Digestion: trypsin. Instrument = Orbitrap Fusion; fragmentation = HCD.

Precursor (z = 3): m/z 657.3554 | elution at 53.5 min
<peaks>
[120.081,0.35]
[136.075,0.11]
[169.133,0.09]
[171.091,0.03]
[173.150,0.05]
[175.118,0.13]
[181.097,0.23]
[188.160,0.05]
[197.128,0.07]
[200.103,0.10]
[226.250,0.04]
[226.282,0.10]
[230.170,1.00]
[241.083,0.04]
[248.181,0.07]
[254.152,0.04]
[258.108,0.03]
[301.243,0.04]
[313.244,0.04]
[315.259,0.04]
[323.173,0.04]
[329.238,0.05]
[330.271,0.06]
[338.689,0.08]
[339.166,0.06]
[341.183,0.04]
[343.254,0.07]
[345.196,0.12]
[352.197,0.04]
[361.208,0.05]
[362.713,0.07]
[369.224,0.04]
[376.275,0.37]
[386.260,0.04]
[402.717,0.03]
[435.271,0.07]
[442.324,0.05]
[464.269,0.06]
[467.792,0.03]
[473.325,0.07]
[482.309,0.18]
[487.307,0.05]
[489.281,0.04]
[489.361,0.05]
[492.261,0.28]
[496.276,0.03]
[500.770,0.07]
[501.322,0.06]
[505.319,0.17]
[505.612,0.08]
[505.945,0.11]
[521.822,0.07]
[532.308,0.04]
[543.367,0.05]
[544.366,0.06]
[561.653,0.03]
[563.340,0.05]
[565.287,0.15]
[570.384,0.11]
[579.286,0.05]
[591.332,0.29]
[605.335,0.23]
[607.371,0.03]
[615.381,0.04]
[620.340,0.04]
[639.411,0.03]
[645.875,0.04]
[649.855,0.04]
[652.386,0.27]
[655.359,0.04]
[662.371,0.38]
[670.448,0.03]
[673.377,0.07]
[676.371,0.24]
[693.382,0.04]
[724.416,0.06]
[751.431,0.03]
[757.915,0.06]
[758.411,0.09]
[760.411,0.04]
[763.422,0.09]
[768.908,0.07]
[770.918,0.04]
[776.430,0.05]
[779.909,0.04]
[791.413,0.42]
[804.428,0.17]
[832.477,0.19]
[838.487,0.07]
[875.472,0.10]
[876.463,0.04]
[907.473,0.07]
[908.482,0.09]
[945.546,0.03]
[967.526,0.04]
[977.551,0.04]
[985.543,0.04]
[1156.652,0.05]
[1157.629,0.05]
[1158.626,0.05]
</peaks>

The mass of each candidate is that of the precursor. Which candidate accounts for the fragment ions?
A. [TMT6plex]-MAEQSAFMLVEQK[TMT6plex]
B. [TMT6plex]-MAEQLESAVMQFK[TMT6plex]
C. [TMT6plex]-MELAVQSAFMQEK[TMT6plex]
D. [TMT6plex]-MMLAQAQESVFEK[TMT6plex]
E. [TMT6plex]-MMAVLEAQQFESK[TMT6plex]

Option: D; peptide: [TMT6plex]-MMLAQAQESVFEK[TMT6plex].

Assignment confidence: 99%
Interpreted peaks:
immonium F 120.081
whole tag 230.170
b(1) 361.208
y(1) 376.275
y(2)-H2O 487.307
y(2) 505.319
b(3) 605.335
y(3) 652.386
b(4) 676.371
b(5) 804.428
y(5) 838.487
b(6) 875.472
y(6) 967.526